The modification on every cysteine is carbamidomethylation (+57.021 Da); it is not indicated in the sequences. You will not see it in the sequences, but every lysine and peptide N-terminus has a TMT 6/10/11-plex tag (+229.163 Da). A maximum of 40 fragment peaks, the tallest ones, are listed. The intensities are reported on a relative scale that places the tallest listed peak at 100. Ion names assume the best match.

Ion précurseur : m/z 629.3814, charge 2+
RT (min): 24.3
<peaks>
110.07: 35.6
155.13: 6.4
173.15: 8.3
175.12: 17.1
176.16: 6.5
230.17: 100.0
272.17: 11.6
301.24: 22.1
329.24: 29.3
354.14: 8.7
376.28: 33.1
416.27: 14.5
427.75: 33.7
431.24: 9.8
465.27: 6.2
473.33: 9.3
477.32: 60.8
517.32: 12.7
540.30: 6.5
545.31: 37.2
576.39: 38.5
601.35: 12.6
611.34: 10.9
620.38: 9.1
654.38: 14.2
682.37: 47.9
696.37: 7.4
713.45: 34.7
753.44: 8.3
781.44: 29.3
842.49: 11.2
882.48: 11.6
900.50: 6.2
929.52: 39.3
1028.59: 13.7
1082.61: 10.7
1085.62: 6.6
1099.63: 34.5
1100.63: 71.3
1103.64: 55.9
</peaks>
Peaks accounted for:
376.28 → y(1)
477.32 → y(2)
576.39 → y(3)
713.45 → y(4)
842.49 → y(5)
929.52 → y(6)
465.27 → y(6)++
329.24 → b(1)
416.27 → b(2)
545.31 → b(3)
682.37 → b(4)
781.44 → b(5)
882.48 → b(6)
301.24 → a(1)
517.32 → a(3)
654.38 → a(4)
753.44 → a(5)
620.38 → p-H2O++
354.14 → int. SEH
110.07 → immonium H
230.17 → cleaved tag
Best candidate: VSEHVTK
Reliability: high, 99%
Alternatives: none
Modifications: only the fixed ones
Chemical formula: C50[13C]8H98N12[15N]2O16
Monoisotopic mass: 1256.7494 Da
Mass error: -0.9 ppm
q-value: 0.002
Cleavage: one end was not made by the enzyme
Order not shown by the fragments: none

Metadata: Biological source: Mus musculus. Experimental condition: strain: C57BL/6N; sex: male and female mixed in TMT set. Protein digestion was performed with trypsin. Instrument: Orbitrap Exploris 240, HCD.